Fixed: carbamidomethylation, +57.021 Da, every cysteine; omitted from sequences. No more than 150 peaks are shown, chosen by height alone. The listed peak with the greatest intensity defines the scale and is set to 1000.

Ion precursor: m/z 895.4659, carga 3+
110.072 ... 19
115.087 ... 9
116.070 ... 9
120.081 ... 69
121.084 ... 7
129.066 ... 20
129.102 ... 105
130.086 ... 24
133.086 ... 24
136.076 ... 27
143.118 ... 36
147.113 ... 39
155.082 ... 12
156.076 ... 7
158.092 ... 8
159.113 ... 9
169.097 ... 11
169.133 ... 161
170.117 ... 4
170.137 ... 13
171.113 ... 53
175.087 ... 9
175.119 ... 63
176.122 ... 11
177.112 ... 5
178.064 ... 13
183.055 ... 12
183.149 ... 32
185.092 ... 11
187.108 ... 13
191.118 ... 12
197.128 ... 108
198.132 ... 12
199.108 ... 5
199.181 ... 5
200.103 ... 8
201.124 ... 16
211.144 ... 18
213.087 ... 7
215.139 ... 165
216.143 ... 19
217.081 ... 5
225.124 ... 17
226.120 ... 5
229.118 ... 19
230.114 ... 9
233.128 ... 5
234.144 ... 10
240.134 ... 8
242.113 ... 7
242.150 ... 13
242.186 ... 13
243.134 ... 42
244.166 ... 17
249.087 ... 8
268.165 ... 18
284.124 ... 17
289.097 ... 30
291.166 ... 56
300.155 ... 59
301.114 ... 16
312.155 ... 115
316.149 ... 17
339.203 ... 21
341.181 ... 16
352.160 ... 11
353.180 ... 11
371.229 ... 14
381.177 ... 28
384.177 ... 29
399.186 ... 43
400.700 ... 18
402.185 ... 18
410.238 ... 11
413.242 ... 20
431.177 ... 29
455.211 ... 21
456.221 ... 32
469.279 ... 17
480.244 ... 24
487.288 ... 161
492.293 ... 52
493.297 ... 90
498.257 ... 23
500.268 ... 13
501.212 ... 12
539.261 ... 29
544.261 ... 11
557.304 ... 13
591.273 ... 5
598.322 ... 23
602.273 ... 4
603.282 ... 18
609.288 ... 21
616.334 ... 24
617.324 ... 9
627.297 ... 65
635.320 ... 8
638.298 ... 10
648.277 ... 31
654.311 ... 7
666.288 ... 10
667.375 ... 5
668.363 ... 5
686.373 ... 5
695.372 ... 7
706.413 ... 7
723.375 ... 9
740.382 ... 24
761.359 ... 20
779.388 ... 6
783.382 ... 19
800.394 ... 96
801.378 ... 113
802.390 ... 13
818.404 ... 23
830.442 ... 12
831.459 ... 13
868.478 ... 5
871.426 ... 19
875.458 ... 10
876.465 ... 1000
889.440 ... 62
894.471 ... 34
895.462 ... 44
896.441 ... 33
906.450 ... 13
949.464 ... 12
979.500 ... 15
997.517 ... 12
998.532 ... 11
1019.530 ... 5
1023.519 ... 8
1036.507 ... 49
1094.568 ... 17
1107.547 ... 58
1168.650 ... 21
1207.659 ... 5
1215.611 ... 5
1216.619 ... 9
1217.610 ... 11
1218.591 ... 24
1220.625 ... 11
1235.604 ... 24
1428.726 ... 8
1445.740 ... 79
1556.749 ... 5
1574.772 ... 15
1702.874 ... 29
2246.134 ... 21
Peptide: EIPVDSVEIKEPIQAFAW[+15.9949]EPVGSK
Match probability: 0.90
PTMs: oxidation on W18 | Elemental formula: C123H190N28O39 | Monoisotopic mass: 2683.3745 Da | Precursor mass error: +0.5 ppm | Intensity explained: 40% | Bonds covered: 16 of 23 | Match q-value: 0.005 | Organism: Spodoptera frugiperda
Peak assignments: Imm-F at 120.081 | Imm-F M+1 at 121.084 | y1-18 at 129.102 | y1-17 at 130.086 | y1 at 147.113 | y4-17^2+ at 187.108 | a2 at 215.139 | a2 M+1 at 216.143 | b2-18 at 225.124 | y2 at 234.144 | b2 at 243.134 | y3 at 291.166 | y6-17^2+ at 300.155 | int PVD at 312.155 | int SVE at 316.149 | int PIQ at 339.203 | int PVGS at 341.181 | int EIK at 371.229 | int PVDS at 399.186 | y7-18^2+ at 400.700 | int PIQA at 410.238 | int DSVE at 431.177 | y5-18 at 469.279 | y5 at 487.288 | int PVDSV at 498.257 | int EIKE at 500.268 | int PIQAF at 557.304 | y6-18 at 598.322 | y6 at 616.334 | int PVDSVE at 627.297 | y13^2+ at 723.375 | b7 at 740.382 | y14-17^2+ at 779.388 | y7-18 at 800.394 | y7-17 at 801.378 | y7 at 818.404 | y8-18 at 871.426 | y8 at 889.440 | p^3+ at 895.462 | y9 at 1036.507 | y10 at 1107.547 | y11 at 1235.604 | y13-17 at 1428.726 | y13 at 1445.740 | y14 at 1574.772 | y15 at 1702.874 | y20 at 2246.134

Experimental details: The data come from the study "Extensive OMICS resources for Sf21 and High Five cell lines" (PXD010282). Species in the dataset: Spodoptera frugiperda and Trichoplusia ni. The sample: strain: Sf21; material: cells; extract: tryptic peptides, high pH reversed-phase prefractionated; method: MaxQuant Andromeda peak list, HCD FTMS. Digestion was done with trypsin. These are deconvoluted peaks, so an ion of higher charge, the precursor included, can appear at its 1+ m/z.